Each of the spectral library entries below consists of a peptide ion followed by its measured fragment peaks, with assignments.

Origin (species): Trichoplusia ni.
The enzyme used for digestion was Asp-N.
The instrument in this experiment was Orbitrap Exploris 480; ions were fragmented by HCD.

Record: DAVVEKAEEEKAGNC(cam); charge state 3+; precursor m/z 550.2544
124.27   71,
129.10   659,
133.04   105 <Imm-C(cam)>,
141.07   148,
159.08   999 <a2>,
171.15   232 <int VV-CO>,
179.05   287 <y1>,
187.07   700 <b2>,
199.14   128 <int VV>,
201.12   92,
201.15   66,
240.13   356,
258.15   119 <a3>,
286.14   93 <b3>,
293.09   99 <y2>,
311.17   78 <int EKA-H2O>,
317.73   74,
329.18   94 <int EKA>,
428.25   92 <int VEKA>,
557.30   87,
568.26   200 <y10++>,
623.78   96 <y11-H2O++>,
632.78   165 <y11++>,
652.54   78,
682.31   291 <y12++>,
731.84   170 <y13++>,
807.33   120 <y7>,
936.37   150 <y8>,
1007.42   281 <y9>,
1030.01   74,
1075.17   72,
1347.84   75,
1400.76   88
How sure: very strong

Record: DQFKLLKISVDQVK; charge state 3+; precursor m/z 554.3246
120.08   83 <Imm-F>,
123.62   51,
129.10   999 <y1-H2O>,
130.09   144 <y1-NH3>,
133.06   474,
147.11   151 <y1>,
187.11   92 <int SV>,
190.81   55,
201.12   68 <int IS>,
209.06   93,
226.08   104 <b2-H2O>,
227.07   186 <b2-NH3>,
227.98   53,
244.09   477 <b2>,
246.18   145 <y2>,
276.17   129 <int FK>,
343.16   56 <int VDQ>,
356.23   84 <y3-H2O>,
374.24   126 <y3>,
391.16   100 <b3>,
417.59   51,
420.57   49,
430.19   93 <int SVDQ>,
458.78   70 <y8++>,
480.31   53,
483.36   65 <int KLLK>,
489.27   120 <y4>,
502.34   112 <int FKLL>,
510.31   117,
519.26   86 <b4>,
529.26   51,
530.49   57,
585.37   51,
588.34   130 <y5>,
614.33   70 <b5-H2O>,
630.43   78,
632.34   200 <b5>,
675.37   885 <y6>,
709.45   101 <y12++>,
745.42   135 <b6>,
788.45   284 <y7>,
916.55   121 <y8>,
1029.63   123 <y9>
How sure: very strong

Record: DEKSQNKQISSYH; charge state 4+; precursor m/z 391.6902
129.10   439,
136.08   124 <Imm-Y>,
156.08   999 <y1>,
175.12   83,
181.06   70,
195.11   49,
197.13   55,
209.09   45,
217.08   115 <a2>,
223.11   56,
226.12   32,
240.13   60,
245.08   57 <b2>,
255.11   87,
272.14   53,
279.68   69,
296.13   71,
300.66   38,
310.16   38,
311.50   30,
319.14   154 <y2>,
320.12   36,
320.24   58,
325.93   31,
327.21   154,
330.43   36,
334.72   70,
335.21   254,
337.15   59,
348.43   40,
353.18   143,
354.68   66,
358.43   44,
358.94   56,
359.19   56,
369.25   32,
371.20   38 <int QNK>,
373.74   41,
374.14   124,
377.76   327,
380.94   34,
382.66   89,
382.75   136,
383.70   45,
385.54   32,
385.87   44,
386.94   60,
387.19   46 <precursor-H2O++++>,
404.21   31,
406.17   186 <y3>,
413.72   34,
424.18   31,
424.22   37,
426.55   39,
470.73   44 <b8-H2O++>,
471.23   55,
475.19   56 <y4-H2O>,
479.73   66 <b8++>,
493.20   264 <y4>,
587.78   30 <y10-NH3++>,
606.29   68 <y5>,
686.36   56,
717.33   61 <y6-NH3>,
830.40   44 <b7>
How sure: very strong